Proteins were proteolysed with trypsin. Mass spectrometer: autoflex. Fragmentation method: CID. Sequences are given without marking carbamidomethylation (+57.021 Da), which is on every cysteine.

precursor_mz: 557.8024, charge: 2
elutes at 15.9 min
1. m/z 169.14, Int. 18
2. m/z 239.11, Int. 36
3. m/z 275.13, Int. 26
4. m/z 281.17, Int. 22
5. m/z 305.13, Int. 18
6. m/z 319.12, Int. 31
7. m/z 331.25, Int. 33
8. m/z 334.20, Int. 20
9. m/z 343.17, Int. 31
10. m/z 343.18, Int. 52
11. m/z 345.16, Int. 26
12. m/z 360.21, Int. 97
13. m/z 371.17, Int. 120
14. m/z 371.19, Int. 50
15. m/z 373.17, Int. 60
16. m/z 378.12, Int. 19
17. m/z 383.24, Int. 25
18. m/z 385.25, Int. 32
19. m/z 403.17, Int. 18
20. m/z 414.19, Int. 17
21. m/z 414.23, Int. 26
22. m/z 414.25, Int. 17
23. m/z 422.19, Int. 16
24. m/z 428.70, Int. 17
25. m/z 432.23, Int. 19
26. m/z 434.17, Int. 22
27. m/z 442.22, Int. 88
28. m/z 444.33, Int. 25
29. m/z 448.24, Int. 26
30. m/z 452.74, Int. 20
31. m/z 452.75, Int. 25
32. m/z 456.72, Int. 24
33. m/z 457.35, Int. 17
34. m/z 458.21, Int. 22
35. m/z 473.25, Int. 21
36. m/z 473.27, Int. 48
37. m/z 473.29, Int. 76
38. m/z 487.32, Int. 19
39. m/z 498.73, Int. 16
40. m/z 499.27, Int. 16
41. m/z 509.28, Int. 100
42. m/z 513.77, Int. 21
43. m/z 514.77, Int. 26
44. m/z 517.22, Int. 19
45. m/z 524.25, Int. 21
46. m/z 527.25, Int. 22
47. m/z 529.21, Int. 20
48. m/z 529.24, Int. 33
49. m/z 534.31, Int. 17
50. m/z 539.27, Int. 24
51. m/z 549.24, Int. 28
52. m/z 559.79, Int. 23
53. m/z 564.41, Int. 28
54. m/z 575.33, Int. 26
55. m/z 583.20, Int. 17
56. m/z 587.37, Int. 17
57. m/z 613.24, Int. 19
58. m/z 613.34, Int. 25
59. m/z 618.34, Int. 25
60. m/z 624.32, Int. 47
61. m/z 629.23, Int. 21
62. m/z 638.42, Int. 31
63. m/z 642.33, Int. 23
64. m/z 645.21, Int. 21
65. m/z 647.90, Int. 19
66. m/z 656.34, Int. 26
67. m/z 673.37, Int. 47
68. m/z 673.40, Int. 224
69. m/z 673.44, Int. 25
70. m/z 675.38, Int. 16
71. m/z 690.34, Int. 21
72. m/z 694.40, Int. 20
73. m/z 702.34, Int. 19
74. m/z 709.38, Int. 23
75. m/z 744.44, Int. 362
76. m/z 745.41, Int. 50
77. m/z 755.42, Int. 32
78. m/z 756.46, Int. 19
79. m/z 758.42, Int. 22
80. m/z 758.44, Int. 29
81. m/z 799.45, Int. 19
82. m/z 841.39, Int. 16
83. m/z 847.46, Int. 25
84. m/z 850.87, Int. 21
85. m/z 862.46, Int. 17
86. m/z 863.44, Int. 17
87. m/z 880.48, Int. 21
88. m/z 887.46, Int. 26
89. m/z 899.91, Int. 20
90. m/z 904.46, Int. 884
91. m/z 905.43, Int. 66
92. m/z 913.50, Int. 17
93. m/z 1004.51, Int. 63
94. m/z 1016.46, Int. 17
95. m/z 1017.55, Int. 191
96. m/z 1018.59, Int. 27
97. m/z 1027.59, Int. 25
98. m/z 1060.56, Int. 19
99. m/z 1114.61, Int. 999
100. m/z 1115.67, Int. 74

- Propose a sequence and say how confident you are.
  - PICASIIGQR, almost certain

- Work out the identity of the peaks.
  343.17 [y3-NH3]; 343.18 [a3]; 345.16 [internal-ICA]; 371.17 [b3]; 442.22 [b4]; 452.74 [y8^2]; 473.29 [y4]; 509.28 [y9^2]; 529.24 [b5]; 624.32 [b6-H2O]; 642.33 [b6]; 673.40 [y6]; 744.44 [y7]; 755.42 [b7]; 904.46 [y8]; 1017.55 [y9]; 1114.61 [parent]

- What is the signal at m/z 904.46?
  The peak at m/z 904.46 belongs to y8, i.e. the last 8 residues (CASIIGQR), charge 1+.

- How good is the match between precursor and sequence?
  The calculated value is m/z 557.8055, and the resulting error is -5.6 ppm.

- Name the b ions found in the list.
  b3, b4, b5, b6 and b7.

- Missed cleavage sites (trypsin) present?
  There are none.